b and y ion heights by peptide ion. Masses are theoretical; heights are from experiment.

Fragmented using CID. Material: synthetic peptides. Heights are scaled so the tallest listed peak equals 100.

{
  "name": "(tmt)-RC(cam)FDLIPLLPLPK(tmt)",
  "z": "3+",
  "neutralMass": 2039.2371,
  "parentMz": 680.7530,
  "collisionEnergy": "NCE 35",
  "peaks": [[342.236,5,"y4 2+"],[376.276,6,"y1"],[398.778,5,"y5 2+"],[404.702,11,"b4 2+"],[461.244,6,"b5 2+"],[473.328,96,"y2"],[503.847,17,"y7 2+"],[517.786,31,"b6 2+"],[566.313,13,"b7 2+"],[586.413,4,"y3"],[622.855,100,"b8 2+"],[683.465,4,"y4"],[727.923,4,"b10 2+"],[784.465,24,"b11 2+"],[796.549,5,"y5"],[808.397,3,"b4"],[909.633,1,"y6"],[921.481,2,"b5"],[1006.686,8,"y7"],[1034.565,25,"b6"],[1232.854,1,"y9"],[1244.702,4,"b8"],[1357.786,8,"b9"]]
}

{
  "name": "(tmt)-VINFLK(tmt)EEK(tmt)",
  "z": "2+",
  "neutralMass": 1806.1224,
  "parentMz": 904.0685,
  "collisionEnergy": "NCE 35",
  "peaks": [[329.239,57,"b1"],[376.276,62,"y1"],[442.323,49,"b2"],[496.313,10,"y4 2+"],[505.318,59,"y2"],[552.855,9,"y5 2+"],[556.366,53,"b3"],[587.392,17,"b6 2+"],[626.389,23,"y6 2+"],[634.361,59,"y3"],[651.913,22,"b7 2+"],[683.411,40,"y7 2+"],[703.434,62,"b4"],[716.434,41,"b8 2+"],[739.953,90,"y8 2+"],[816.518,80,"b5"],[991.619,83,"y4"],[1104.703,67,"y5"],[1173.776,49,"b6"],[1251.771,51,"y6"],[1302.819,64,"b7"],[1365.814,100,"y7"],[1431.861,72,"b8"],[1478.898,96,"y8"]]
}

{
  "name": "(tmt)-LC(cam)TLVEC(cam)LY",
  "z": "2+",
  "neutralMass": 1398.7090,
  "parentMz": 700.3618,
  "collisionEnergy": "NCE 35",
  "peaks": [[295.165,13,"y2"],[455.196,23,"y3"],[503.285,3,"b2"],[584.238,47,"y4"],[683.307,17,"y5"],[717.417,23,"b4"],[816.485,100,"b5"],[945.528,47,"b6"],[1105.558,47,"b7"],[1218.642,7,"b8"]]
}

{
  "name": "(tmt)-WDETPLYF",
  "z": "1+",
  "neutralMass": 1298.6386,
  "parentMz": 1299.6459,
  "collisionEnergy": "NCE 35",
  "peaks": [[416.250,4,"b1"],[531.276,39,"b2"],[539.286,3,"y4"],[660.319,32,"b3"],[761.367,74,"b4"],[858.419,4,"b5"],[971.504,47,"b6"],[1134.567,100,"b7"]]
}

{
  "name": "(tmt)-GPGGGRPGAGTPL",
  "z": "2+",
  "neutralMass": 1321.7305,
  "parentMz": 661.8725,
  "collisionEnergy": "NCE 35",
  "peaks": [[229.155,39,"y2"],[287.192,47,"b1"],[330.202,3,"y3"],[356.209,20,"b6 2+"],[384.244,15,"b2"],[433.246,4,"b8 2+"],[441.266,9,"b3"],[468.764,10,"b9 2+"],[470.254,2,"y11 2+"],[497.275,21,"b10 2+"],[498.287,9,"b4"],[515.282,1,"y6"],[518.780,8,"y12 2+"],[547.799,86,"b11 2+"],[555.309,8,"b5"],[596.325,33,"b12 2+"],[612.335,44,"y7"],[711.410,49,"b6"],[768.436,3,"y8"],[808.463,3,"b7"],[825.458,11,"y9"],[865.484,3,"b8"],[882.479,18,"y10"],[936.521,3,"b9"],[939.501,11,"y11"],[993.543,7,"b10"],[1036.553,100,"y12"],[1094.590,55,"b11"]]
}

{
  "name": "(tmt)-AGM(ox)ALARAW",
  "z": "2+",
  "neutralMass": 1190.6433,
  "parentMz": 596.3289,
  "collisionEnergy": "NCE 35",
  "peaks": [[205.097,7,"y1"],[276.134,13,"y2"],[301.207,19,"b1"],[344.200,2,"y6 2+"],[358.229,10,"b2"],[417.718,2,"y7 2+"],[432.235,11,"y3"],[446.229,2,"y8 2+"],[458.765,79,"b7 2+"],[494.284,40,"b8 2+"],[503.272,100,"y4"],[505.264,7,"b3"],[576.301,26,"b4"],[616.357,7,"y5"],[687.394,16,"y6"],[689.385,19,"b5"],[760.422,16,"b6"],[834.429,3,"y7"],[891.451,16,"y8"],[987.561,2,"b8"]]
}

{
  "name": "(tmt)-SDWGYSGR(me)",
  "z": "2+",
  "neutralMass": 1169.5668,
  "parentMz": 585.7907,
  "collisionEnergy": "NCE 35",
  "peaks": [[189.135,4,"y1"],[246.156,1,"y2"],[317.202,6,"b1"],[333.188,2,"y3"],[432.229,100,"b2"],[496.251,2,"y4"],[553.273,9,"y5"],[618.308,5,"b3"],[675.330,12,"b4"],[739.352,95,"y6"],[838.393,13,"b5"],[854.379,6,"y7"],[925.425,8,"b6"],[982.447,17,"b7"]]
}

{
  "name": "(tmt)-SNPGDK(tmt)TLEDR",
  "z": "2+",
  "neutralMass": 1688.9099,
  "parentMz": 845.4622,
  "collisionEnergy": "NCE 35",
  "peaks": [[290.146,13,"y2"],[317.202,4,"b1"],[431.245,15,"b2"],[495.793,11,"y6 2+"],[529.306,2,"b6 2+"],[532.273,2,"y4"],[553.306,2,"y7 2+"],[585.319,4,"b4"],[630.343,7,"y9 2+"],[633.320,7,"y5"],[636.372,7,"b8 2+"],[687.365,15,"y10 2+"],[700.346,100,"b5"],[758.406,80,"b10 2+"],[990.578,100,"y6"],[1057.604,7,"b6"],[1162.627,2,"y8"],[1259.679,22,"y9"],[1400.779,22,"b9"],[1515.806,37,"b10"]]
}

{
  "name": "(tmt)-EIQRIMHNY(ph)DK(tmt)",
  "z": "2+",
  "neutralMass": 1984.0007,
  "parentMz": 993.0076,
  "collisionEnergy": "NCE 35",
  "peaks": [[359.213,10,"b1"],[376.276,93,"y1"],[472.297,6,"b2"],[491.303,7,"y2"],[569.324,2,"b7 2+"],[600.355,8,"b3"],[626.345,3,"b8 2+"],[693.334,2,"y8 2+"],[734.332,11,"y3"],[747.860,4,"b9 2+"],[756.457,48,"b4"],[757.363,12,"y9 2+"],[805.373,34,"b10 2+"],[813.905,38,"y10 2+"],[848.375,29,"y4"],[869.541,38,"b5"],[985.434,3,"y5"],[1000.581,21,"b6"],[1116.475,39,"y6"],[1137.640,29,"b7"],[1229.559,14,"y7"],[1251.683,17,"b8"],[1385.660,5,"y8"],[1494.713,8,"b9"],[1513.718,10,"y9"],[1609.740,100,"b10"],[1626.802,4,"y10"]]
}